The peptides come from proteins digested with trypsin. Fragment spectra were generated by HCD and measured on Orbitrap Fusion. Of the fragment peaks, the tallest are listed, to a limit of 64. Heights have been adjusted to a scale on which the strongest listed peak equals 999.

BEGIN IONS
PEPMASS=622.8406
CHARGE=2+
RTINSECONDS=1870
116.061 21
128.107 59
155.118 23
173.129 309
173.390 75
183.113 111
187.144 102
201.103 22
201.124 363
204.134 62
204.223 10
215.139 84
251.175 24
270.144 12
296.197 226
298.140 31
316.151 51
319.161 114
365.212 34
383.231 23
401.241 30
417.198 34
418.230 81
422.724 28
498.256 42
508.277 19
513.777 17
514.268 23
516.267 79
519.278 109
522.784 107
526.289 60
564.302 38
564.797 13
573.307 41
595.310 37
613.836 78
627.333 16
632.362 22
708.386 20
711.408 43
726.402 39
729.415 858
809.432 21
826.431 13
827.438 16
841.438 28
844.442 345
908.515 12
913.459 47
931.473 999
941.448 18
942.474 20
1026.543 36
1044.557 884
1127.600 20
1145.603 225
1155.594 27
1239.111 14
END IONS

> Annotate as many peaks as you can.
204.134 = y2 +GK | 319.161 = y3 +D | 418.230 = y4 +V | 519.278 = y5 +T | 632.362 = y6 +L | 729.415 = y7 +P | 365.212 = y7 2+ | 844.442 = y8 +D | 422.724 = y8 2+ | 931.473 = y9 +S | 1044.557 = y10 +L | 522.784 = y10 2+ | 1145.603 = y11 +T | 573.307 = y11 2+ | 201.124 = b2 +VT | 401.241 = b4 +LS | 516.267 = b5 +D | 726.402 = b7 +PL | 711.408 = y7-H2O | 826.431 = y8-H2O | 913.459 = y9-H2O | 1026.543 = y10-H2O | 513.777 = y10-H2O 2+ | 514.268 = y10-NH3 2+ | 1127.600 = y11-H2O | 564.302 = y11-H2O 2+ | 564.797 = y11-NH3 2+ | 183.113 = b2-H2O | 296.197 = b3-H2O | 383.231 = b4-H2O | 498.256 = b5-H2O | 595.310 = b6-H2O | 908.515 = b9-H2O | 173.129 = a2 | 613.836 = precursor-H2O 2+ | 187.144 = int(TL-CO) | 215.139 = int(TL) | 298.140 = int(LSD-H2O) | 316.151 = int(LSD) | 417.198 = int(TLSD) | 526.289 = int(PLTVD)

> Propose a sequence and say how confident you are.
VTLSDPLTVDGK (prob. 99%)

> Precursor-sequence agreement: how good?
From the calculated m/z, 622.8403, an error of +0.5 ppm follows.

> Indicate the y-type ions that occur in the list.
y2, y3, y4, y5, y6, y7, y8, y9, y10 and y11.

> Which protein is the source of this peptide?
Lipoprotein (FEAC_10140, A0A0D8FVK3), residues 100 to 111.